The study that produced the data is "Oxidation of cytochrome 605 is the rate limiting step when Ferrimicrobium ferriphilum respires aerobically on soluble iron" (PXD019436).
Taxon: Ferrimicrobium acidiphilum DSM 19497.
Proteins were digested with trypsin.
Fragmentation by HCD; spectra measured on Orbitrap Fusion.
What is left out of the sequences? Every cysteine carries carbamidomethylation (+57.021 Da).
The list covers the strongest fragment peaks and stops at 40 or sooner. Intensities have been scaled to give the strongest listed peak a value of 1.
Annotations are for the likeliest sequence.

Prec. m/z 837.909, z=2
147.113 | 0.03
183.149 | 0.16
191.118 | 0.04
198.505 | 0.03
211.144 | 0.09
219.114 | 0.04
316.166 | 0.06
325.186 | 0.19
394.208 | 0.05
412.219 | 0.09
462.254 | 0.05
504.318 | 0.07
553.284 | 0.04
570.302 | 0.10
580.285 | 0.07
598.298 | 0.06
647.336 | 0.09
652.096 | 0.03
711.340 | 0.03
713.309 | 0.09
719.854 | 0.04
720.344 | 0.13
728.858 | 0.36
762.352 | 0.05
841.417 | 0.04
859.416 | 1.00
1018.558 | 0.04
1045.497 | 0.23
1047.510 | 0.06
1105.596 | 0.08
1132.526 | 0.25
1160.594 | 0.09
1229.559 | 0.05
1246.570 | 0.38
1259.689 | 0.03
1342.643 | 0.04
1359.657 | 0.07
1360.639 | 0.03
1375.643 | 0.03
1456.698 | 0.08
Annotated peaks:
147.113  y1 +K
462.254  y4 +SLD
647.336  y6 +NA
859.416  y8 +PD
1045.497  y9 +W
1132.526  y10 +S
1246.570  y11 +N
1359.657  y12 +I
1456.698  y13 +P
728.858  y13(2+)
219.114  b2 +FA
316.166  b3 +P
719.854  y13-H2O(2+)
720.344  y13-NH3(2+)
191.118  a2
183.149  internal PI-CO
211.144  internal PI
325.186  internal PIN
412.219  internal PINS
598.298  internal PINSW
Top candidate: FAPINSWPDNASLDK
Assignment confidence: confident, 99%
Modifications: none | Elemental formula: C76H111N19O24 | Calculated mass: 1673.8049 Da | Matched intensity: 76% | Bond coverage: 9 of 14 | Species: Ferrimicrobium acidiphilum | Precursor neutral mass: 1673.803 Da | Stretches of unproven order: F1-A2, P8-D9, N10-A11, S12-D14